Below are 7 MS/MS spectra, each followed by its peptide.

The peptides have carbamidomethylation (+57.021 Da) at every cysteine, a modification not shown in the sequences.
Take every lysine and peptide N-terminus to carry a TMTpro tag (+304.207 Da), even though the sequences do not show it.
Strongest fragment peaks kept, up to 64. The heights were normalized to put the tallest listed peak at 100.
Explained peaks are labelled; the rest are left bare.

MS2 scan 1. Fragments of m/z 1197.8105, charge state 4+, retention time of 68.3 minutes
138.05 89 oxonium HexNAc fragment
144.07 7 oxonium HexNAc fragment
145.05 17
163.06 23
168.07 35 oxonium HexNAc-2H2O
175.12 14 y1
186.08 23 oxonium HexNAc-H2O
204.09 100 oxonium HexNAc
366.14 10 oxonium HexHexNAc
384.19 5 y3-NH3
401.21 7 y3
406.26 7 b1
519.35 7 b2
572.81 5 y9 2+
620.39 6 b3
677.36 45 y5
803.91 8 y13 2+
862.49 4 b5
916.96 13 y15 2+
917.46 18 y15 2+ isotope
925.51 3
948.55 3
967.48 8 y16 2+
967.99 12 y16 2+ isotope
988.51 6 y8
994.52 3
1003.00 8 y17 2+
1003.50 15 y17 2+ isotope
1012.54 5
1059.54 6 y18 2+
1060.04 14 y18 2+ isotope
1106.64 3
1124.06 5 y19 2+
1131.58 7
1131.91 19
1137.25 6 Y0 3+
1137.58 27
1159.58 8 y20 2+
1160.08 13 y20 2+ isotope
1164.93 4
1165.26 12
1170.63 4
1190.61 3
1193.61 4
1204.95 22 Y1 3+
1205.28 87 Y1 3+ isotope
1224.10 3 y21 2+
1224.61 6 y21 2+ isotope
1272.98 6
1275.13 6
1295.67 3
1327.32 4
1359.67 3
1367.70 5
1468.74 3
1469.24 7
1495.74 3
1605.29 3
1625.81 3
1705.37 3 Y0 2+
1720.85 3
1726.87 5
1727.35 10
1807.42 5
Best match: TLTN[Glycan:HexNAc2Hex6]QTEAELATPEGIYERPVDYLPER
Est. probability: 0.90
From protein: Prolyl 4-hydroxylase subunit alpha-2 (P4HA2, O15460); Residues: 261-287; Observed mass: 4787.213 Da; Order not shown by the fragments: N4-Q5, P13-E14, G15-E18, P20-D22, Y23-L24, P25-E26

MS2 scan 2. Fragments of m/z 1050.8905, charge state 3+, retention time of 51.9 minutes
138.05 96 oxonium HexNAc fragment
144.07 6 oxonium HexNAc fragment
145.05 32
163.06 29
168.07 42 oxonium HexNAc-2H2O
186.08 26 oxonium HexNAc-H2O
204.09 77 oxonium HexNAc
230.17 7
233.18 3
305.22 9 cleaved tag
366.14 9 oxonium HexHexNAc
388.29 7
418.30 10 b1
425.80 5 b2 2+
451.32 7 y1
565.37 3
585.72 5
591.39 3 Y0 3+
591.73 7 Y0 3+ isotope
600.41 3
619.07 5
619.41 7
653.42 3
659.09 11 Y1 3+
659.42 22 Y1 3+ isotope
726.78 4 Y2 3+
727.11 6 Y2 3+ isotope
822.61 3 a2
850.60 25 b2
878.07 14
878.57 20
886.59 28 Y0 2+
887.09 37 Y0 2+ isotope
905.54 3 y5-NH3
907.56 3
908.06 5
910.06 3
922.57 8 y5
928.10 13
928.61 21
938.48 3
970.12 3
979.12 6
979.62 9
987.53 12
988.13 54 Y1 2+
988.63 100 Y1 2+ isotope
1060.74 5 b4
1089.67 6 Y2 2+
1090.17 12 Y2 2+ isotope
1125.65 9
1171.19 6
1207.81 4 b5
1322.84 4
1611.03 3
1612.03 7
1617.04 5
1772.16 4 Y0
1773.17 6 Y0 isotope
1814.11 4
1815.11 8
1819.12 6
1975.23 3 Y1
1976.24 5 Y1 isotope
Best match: LKPLFN[Glycan:HexNAc2Hex6]K
Est. probability: 0.90
From protein: Cation-dependent mannose-6-phosphate receptor (M6PR, P20645); Residues: 52-58; Observed mass: 3149.650 Da; Order not shown by the fragments: P3-L4

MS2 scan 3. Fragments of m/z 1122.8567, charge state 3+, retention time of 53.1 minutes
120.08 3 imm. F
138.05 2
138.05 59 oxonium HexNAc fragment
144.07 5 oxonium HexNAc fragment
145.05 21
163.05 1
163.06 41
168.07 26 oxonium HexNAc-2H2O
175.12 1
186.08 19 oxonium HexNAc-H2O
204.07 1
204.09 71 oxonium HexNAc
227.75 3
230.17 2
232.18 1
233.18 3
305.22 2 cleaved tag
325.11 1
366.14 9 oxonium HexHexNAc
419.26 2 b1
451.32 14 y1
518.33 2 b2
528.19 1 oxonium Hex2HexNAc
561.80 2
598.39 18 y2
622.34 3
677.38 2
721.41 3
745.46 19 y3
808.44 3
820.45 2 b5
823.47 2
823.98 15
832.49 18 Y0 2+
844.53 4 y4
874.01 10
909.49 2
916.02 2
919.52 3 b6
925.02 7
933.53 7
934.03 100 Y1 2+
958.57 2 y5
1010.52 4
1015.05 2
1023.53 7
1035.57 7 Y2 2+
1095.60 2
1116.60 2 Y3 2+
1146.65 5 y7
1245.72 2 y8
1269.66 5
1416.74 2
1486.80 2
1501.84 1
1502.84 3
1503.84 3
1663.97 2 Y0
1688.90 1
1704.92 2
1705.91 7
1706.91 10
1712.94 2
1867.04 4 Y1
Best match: N[Glycan:HexNAc2Hex8]VSTNVFFK
Est. probability: 0.90
From protein: CD109 antigen (CD109, Q6YHK3); Residues: 337-345; Observed mass: 3365.548 Da; Order not shown by the fragments: S3-T4

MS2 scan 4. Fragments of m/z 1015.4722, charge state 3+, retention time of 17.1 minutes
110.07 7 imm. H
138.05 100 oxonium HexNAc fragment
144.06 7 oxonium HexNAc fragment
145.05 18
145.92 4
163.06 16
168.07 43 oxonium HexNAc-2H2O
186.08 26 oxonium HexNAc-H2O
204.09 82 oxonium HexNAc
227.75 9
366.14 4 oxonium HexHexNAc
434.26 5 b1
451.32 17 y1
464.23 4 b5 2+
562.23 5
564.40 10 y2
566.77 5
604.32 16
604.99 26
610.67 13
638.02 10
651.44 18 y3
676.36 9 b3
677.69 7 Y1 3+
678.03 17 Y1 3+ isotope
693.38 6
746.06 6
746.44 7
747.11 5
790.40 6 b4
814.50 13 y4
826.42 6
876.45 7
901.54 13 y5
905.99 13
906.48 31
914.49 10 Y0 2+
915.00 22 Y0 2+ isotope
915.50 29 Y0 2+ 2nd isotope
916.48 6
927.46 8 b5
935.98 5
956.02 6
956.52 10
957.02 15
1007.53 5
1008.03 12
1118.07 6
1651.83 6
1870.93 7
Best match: ENQN[Glycan:HexNAc2Hex5]HSYSLK
Est. probability: 0.90
From protein: Integrin alpha-V (ITGAV, P06756); Residues: 942-951; Observed mass: 3043.395 Da; Order not shown by the fragments: N2-Q3

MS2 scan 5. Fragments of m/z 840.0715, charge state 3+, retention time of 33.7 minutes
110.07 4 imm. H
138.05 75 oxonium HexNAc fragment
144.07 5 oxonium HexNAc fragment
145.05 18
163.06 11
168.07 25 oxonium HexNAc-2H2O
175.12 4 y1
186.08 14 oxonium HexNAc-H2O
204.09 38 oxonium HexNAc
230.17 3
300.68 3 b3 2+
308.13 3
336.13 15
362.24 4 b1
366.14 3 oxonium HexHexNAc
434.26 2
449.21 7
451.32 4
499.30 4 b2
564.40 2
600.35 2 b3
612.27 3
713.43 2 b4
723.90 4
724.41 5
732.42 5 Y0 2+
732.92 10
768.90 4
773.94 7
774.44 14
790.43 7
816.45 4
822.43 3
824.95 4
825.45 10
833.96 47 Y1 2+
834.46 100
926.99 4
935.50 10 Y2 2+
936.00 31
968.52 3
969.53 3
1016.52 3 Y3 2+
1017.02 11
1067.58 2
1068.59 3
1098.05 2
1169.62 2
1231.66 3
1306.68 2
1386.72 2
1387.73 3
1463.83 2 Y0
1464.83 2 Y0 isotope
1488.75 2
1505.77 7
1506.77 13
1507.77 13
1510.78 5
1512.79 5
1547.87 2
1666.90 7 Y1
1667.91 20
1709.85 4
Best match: GHTLTLN[Glycan:HexNAc2Hex4]FTR
Est. probability: 0.90
From protein: Lysosome-associated membrane glycoprotein 1 (LAMP1, P11279); Residues: 97-106; Observed mass: 2517.193 Da; Order not shown by the fragments: T5-T9

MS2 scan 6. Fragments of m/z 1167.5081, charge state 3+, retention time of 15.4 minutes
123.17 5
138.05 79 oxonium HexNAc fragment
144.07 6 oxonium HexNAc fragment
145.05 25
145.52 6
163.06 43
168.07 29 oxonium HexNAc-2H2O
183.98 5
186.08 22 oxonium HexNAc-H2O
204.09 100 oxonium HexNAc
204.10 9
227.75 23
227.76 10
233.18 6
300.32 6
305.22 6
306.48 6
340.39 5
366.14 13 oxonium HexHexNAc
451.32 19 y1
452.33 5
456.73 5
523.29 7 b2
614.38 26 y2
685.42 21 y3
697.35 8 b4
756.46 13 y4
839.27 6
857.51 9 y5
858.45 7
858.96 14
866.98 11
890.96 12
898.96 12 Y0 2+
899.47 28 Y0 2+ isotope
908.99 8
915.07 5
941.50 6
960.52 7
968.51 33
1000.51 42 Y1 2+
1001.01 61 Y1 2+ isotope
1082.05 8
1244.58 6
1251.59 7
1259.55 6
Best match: AM[Oxidation]SSN[Glycan:HexNAc2Hex8]ETAAYK as its M+1 isotope
Est. probability: 0.90
From protein: Dolichyl-diphosphooligosaccharide--protein glycosyltransferase subunit STT3B (STT3B, Q8TCJ2); Residues: 637-647; Observed mass: 3499.502 Da (M+1 peak); Order not shown by the fragments: A1-M2, N5-E6

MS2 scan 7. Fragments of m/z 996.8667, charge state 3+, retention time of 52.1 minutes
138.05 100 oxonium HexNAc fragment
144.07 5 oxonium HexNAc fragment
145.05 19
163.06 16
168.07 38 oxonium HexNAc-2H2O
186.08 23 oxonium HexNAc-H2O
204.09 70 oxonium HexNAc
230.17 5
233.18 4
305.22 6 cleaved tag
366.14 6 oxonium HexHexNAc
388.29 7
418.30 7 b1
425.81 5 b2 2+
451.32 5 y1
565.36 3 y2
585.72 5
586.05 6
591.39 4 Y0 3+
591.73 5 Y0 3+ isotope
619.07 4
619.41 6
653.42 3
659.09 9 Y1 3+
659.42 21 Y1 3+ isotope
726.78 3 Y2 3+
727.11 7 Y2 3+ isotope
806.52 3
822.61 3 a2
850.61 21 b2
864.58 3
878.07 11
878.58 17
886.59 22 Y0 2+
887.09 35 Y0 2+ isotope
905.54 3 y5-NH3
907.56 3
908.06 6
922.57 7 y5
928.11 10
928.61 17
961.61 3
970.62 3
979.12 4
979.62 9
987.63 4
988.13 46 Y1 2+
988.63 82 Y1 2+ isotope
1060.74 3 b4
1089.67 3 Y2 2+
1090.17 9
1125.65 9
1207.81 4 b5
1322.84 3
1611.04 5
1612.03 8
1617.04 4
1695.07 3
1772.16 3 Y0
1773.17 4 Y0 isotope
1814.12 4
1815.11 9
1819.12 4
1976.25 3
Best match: LKPLFN[Glycan:HexNAc2Hex5]K
Est. probability: 0.90
From protein: Cation-dependent mannose-6-phosphate receptor (M6PR, P20645); Residues: 52-58; Observed mass: 2987.578 Da; Order not shown by the fragments: P3-L4

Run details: The sample is from Homo sapiens. The digesting enzyme was trypsin. Fragmentation used: HCD.